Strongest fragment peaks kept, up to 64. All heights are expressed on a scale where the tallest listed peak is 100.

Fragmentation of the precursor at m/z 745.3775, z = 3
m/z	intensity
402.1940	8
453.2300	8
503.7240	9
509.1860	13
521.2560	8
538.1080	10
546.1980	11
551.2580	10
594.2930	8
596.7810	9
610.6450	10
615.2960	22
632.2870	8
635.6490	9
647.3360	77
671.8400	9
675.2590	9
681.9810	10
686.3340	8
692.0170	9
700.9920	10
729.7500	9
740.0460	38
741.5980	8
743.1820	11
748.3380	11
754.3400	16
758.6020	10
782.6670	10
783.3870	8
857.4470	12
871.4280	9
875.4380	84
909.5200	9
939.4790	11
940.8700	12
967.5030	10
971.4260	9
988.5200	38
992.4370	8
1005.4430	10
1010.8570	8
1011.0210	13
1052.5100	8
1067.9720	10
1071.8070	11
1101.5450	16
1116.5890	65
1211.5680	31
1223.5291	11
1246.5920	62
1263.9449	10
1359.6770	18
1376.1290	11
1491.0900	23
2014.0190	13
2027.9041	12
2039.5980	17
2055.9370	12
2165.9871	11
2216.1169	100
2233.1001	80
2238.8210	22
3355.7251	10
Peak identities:
y5 647.3360
y7 875.4380
y8 988.5200
b11 1246.5920
b12 1359.6770
b10-NH3 2+ 551.2580
Top candidate: QDFGDKINSLQLEVEELTR [possible]
Observed mass: 2233.111 Da

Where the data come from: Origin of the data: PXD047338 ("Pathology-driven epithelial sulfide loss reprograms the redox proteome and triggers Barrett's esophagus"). The material is from Homo sapiens. The sample was digested using trypsin. What were the spectra measured on? timsTOF Pro 2.